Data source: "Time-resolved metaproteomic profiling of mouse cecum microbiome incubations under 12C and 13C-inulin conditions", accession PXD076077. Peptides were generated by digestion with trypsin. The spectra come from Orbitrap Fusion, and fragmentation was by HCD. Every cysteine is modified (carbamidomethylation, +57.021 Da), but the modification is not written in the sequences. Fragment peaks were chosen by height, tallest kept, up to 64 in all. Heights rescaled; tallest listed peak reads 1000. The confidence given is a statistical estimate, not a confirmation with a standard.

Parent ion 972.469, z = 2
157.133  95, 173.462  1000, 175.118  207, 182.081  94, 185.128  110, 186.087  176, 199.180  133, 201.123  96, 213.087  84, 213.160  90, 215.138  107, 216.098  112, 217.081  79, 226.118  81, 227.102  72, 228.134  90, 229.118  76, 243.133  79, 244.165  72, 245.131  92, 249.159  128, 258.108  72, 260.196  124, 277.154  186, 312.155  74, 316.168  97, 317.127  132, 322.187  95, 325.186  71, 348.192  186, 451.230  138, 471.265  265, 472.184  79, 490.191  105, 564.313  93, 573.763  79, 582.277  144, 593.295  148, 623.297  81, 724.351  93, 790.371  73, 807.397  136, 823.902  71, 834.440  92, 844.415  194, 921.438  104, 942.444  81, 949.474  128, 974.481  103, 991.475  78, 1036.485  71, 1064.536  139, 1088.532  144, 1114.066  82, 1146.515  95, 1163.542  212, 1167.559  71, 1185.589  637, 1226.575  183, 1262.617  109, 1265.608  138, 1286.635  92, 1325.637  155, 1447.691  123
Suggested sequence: LAHEIDQNNQVGQMLAY
Confidence in the match: 99%
Runners-up: n/a
Theoretical neutral mass: 1942.9207 Da; Explained intensity: 28%; Precursor neutral mass: 1942.923 Da; Peptide ends: one end was not made by the enzyme
Fragment matches:
| m/z | ion |
|---|---|
| 1163.54 | b10 |
| 348.19 | y3-H2O |
| 582.28 | b10^2+ |
| 1265.61 | y11 |
| 451.23 | b4 |
| 807.40 | b7 |
| 317.13 | internal GQM |
| 1447.69 | b13 |
| 185.13 | b2 |
| 1262.62 | b11 |
| 921.44 | b8 |
| 316.17 | internal MLA |
| 157.13 | a2 |
| 322.19 | b3 |
| 1146.52 | b10-NH3 |
| 182.08 | y1 |
| 564.31 | b5 |
| 724.35 | b13^2+ |
| 623.30 | b11-NH3^2+ |
| 573.76 | b10-NH3^2+ |
| 790.37 | b7-NH3 |